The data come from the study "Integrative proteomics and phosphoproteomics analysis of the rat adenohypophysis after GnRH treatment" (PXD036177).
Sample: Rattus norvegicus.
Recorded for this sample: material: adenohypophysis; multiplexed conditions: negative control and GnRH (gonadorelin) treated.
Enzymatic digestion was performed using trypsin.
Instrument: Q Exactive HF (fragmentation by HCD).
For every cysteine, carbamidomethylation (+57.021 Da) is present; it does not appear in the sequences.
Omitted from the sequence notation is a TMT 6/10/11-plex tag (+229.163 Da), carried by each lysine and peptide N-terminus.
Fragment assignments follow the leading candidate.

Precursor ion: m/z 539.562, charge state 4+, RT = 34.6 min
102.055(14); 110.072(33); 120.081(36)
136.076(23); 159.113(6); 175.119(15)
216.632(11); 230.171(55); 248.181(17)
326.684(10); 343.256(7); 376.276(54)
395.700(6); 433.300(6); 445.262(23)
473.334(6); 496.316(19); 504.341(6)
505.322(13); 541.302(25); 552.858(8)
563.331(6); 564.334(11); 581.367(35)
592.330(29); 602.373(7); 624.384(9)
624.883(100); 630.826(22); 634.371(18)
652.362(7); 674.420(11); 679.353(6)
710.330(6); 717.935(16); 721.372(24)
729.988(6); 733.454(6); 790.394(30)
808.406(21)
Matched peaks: y1 at 376.276, y2 at 505.322, y3 at 634.371, y4^2+ at 496.316, y5^2+ at 552.858, y6^2+ at 581.367, y7^2+ at 624.883, y8^2+ at 674.420, y9^2+ at 717.935, b3 at 445.262, b4 at 592.330, b5 at 721.372, b6 at 808.406, b6-H2O at 790.394, a4 at 564.334, immonium E at 102.055, immonium F at 120.081, whole tag at 230.171
Putative peptide: GGTFESVSGIKEEK (secure, 99%)
Modifications: only the fixed ones; Chemical formula: C87[13C]12H162N19[15N]3O30; Matched intensity: 68%; Source protein: G-protein coupled receptor-associated sorting protein 1 (Gprasp1, Q920R4); Location: 825-838; Species: Rattus norvegicus; Precursor neutral mass: 2154.219 Da